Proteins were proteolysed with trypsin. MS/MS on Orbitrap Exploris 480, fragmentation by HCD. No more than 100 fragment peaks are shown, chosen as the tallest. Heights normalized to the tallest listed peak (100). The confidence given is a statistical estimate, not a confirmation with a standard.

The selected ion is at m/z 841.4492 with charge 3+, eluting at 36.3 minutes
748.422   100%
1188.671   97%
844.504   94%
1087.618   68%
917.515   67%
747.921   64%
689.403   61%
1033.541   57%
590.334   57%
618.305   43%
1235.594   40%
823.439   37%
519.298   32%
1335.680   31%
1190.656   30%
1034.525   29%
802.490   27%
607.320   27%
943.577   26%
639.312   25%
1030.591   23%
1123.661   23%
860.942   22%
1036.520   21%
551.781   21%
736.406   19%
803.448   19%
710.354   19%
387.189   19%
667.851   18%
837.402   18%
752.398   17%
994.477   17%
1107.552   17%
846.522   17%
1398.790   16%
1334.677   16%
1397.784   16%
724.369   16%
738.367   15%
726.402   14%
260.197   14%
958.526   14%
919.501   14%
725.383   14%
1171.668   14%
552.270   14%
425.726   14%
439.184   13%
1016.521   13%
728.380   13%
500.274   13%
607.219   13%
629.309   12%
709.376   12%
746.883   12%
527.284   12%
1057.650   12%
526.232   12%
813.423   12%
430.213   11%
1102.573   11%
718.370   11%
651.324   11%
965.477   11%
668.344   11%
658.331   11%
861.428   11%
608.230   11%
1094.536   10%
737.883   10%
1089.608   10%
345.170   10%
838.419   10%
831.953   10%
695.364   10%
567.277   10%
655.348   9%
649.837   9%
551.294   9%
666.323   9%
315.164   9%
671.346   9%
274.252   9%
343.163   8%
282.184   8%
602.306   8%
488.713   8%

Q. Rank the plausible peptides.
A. LQVEHPVTEW(ox)VTGLDLVAMQIK (90%)

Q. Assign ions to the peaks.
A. 260.197 = y2, 387.189 = internal TGLD, 430.213 = internal VAMQ, 519.298 = y4, 590.334 = y5, 607.320 = b5, 618.305 = b10++, 667.851 = b11++, 689.403 = y6, 718.370 = b12++, 736.406 = y13-H2O++, 737.883 = b13-H2O++, 738.367 = b13-NH3++, 746.883 = b13++, 802.490 = y7, 803.448 = b7, 860.942 = b15++, 917.515 = y8, 958.526 = y17++, 1016.521 = b9-NH3, 1030.591 = y9, 1033.541 = b9, 1087.618 = y10, 1188.671 = y11, 1235.594 = b10, 1334.677 = b11

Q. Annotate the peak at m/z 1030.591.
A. That peak, m/z 1030.591, is y9: the last 9 residues (LDLVAMQIK), charge 1+.

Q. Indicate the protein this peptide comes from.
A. Propionyl-CoA carboxylase, alpha subunit (pccA, Q1DDA2), residues 295 to 316.

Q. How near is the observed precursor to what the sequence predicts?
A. The calculated m/z comes out at 841.4490, for an error of +0.3 ppm.

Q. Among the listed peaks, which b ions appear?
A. b5, b7, b9, b10, b11, b12, b13 and b15.